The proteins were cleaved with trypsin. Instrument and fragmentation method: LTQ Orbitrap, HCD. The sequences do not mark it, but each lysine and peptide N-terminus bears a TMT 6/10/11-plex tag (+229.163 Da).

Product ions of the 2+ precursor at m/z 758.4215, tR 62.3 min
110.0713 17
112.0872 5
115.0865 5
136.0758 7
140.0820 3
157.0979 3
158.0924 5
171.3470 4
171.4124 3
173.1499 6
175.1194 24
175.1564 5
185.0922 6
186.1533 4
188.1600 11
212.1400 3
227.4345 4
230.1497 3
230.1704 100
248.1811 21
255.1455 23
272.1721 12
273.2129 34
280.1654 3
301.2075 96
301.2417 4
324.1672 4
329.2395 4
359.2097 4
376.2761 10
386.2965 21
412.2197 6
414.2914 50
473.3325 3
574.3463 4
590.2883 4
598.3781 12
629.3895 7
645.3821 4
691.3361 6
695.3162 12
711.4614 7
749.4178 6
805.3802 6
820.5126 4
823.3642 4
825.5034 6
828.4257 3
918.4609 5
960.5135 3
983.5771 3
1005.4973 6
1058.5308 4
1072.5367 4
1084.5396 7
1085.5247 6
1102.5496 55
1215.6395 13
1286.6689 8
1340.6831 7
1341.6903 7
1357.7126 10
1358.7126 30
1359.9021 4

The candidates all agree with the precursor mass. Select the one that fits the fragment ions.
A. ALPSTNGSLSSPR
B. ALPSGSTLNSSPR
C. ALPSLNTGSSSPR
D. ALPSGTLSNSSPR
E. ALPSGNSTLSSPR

ALPSLNTGSSSPR, listed as C. Count the b and y ions that match: 10 for A, 10 for B, 15 for C, 10 for D and 10 for E.

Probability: 99%
Interpreted peaks: 112.0872 imm R-NH3, 157.0979 internal-PS-CO, 158.0924 y1-NH3, 175.1194 y1, 185.0922 internal-PS, 230.1704 whole tag, 255.1455 y2-NH3, 272.1721 y2, 273.2129 a1, 301.2075 b1, 386.2965 a2, 412.2197 internal-PSLN, 414.2914 b2, 590.2883 y6, 598.3781 b4, 691.3361 y7, 711.4614 b5, 749.4178 p-H2O^2, 805.3802 y8, 825.5034 b6, 918.4609 y9, 983.5771 b8, 1005.4973 y10, 1084.5396 y11-H2O, 1085.5247 y11-NH3, 1102.5496 y11, 1215.6395 y12